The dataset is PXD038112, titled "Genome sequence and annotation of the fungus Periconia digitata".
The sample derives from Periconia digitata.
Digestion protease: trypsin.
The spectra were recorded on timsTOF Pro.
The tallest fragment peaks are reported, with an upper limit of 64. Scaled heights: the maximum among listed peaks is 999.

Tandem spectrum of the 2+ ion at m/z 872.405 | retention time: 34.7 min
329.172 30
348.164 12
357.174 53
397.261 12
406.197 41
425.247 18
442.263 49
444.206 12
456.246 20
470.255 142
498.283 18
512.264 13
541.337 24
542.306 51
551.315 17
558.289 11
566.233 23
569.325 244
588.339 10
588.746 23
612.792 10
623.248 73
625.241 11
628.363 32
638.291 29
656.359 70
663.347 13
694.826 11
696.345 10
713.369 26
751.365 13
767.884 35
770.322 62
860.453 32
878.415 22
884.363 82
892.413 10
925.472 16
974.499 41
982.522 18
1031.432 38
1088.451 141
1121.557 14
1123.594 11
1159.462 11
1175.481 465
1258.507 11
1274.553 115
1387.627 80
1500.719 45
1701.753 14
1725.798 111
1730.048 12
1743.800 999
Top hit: AGDILVSGFNFGC(cam)GSSR
Probability correct: 0.99
Mods: carbamidomethylation on C13
Matched intensity: 82%
Bond coverage: 11 of 16
From protein: Homoaconitase, mitochondrial (PDIGIT_LOCUS7065, A0A9W4XV40)
Taxon: Periconia digitata
Measured neutral mass: 1742.795 Da
Fragment ions:
p	1743.800
y11	1175.481
b6	569.325
b5	470.255
y10	1088.451
y12	1274.553
y8	884.363
y13	1387.627
y6	623.248
b7	656.359
y7	770.322
b4	357.174
a5	442.263
y14	1500.719
y4	406.197
b10	974.499
y9	1031.432
b9	860.453
a7	628.363
b8	713.369
y5	566.233
b6-H2O	551.315
b11	1121.557